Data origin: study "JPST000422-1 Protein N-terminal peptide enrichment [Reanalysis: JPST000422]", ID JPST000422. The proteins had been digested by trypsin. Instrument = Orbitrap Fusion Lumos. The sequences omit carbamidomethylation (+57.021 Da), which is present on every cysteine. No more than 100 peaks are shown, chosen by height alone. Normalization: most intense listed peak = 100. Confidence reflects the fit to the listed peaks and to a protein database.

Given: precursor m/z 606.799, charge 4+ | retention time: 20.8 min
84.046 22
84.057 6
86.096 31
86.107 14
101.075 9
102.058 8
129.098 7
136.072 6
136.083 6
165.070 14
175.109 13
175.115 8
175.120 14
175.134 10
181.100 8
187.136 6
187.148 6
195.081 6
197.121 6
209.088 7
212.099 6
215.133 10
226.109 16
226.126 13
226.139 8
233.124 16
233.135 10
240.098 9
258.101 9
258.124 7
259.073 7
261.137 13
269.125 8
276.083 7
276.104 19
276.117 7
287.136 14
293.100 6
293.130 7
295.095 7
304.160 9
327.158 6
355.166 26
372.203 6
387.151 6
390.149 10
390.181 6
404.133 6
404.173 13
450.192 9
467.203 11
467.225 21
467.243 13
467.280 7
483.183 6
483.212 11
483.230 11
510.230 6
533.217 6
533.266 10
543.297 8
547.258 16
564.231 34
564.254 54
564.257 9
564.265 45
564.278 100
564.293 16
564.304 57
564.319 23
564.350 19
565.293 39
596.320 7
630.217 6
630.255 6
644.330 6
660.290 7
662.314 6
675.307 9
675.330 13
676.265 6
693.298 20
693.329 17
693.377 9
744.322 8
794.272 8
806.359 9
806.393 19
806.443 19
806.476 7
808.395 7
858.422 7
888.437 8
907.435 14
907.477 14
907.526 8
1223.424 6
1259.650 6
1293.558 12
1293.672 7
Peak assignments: 84.046 -> immonium E-H2O | 86.096 -> immonium L/I | 102.058 -> immonium E | 175.120 -> y1 | 258.101 -> b2-H2O | 259.073 -> b2-NH3 | 276.104 -> b2 | 287.136 -> y2-NH3 | 304.160 -> y2 | 355.166 -> int PQE | 390.181 -> int NM[Oxidation]K | 404.173 -> b3 | 450.192 -> y3-NH3 | 467.225 -> y3 | 510.230 -> b8(2+) | 533.217 -> b4 | 547.258 -> y4-NH3 | 564.278 -> y4 | 630.217 -> b5-NH3 | 630.255 -> b10-NH3(2+) | 675.307 -> y5-H2O | 693.329 -> y5 | 794.272 -> b6 | 806.393 -> y6 | 907.435 -> y7 | 1259.650 -> y10-H2O
ID: M[Oxidation]QQENM[Oxidation]KPQEQLTLEPYER
Est. probability: 0.99
Modifications: oxidation on M1 and oxidation on M6
Elemental formula: C101H162N28O37S2
Calculated monoisotopic mass: 2423.1097 Da
Intensity explained: 33%
Measured neutral mass: 2423.167 Da
Residues whose order the peaks leave open: M1-Q2, N5-M6, K7-P8, Q9-L12